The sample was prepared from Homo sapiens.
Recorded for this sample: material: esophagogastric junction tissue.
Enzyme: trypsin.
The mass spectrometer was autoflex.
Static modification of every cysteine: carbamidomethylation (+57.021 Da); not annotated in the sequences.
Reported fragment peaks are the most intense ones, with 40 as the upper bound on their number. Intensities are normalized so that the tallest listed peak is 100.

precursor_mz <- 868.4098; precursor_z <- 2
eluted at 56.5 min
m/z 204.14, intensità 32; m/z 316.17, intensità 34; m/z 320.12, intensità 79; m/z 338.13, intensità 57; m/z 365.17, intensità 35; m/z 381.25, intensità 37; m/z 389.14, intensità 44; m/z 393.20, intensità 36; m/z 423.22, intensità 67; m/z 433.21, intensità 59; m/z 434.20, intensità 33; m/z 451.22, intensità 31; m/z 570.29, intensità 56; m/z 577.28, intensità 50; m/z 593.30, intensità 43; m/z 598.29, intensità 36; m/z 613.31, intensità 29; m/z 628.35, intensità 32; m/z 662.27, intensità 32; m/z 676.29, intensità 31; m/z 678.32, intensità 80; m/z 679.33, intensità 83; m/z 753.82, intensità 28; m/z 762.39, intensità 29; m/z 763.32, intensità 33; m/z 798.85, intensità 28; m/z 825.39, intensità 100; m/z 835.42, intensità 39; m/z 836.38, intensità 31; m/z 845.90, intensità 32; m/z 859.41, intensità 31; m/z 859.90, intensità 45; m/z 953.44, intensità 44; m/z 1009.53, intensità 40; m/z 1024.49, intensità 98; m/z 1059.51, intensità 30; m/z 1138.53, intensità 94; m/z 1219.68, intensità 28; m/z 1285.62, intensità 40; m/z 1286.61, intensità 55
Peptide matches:
* YSSIFNAQFTNVCGK | very high
Mods: only the fixed ones
Formula: C77H114N20O24S
Theoretical neutral mass: 1734.8036 Da
Intensity explained: 57%
Backbone bonds with an ion: 9 of 14
Protein: Probable proline--tRNA ligase, mitochondrial (PARS2, Q7L3T8)
Residues: 317-331
Species: Homo sapiens
Residues the ladder does not order: Y1-S3, N11-C13, G14-K15
Fragment ions: y2 204.14; y5 577.28; y6 678.32; y7 825.39; y8 953.44; y9 1024.49; y10 1138.53; y11 1285.62; b3 338.13; b4 451.22; b5 598.29; b3-H2O 320.12; b4-H2O 433.21; a4 423.22; a5 570.29; parent-H2O(2+) 859.41; parent-NH3(2+) 859.90; y11+i 1286.61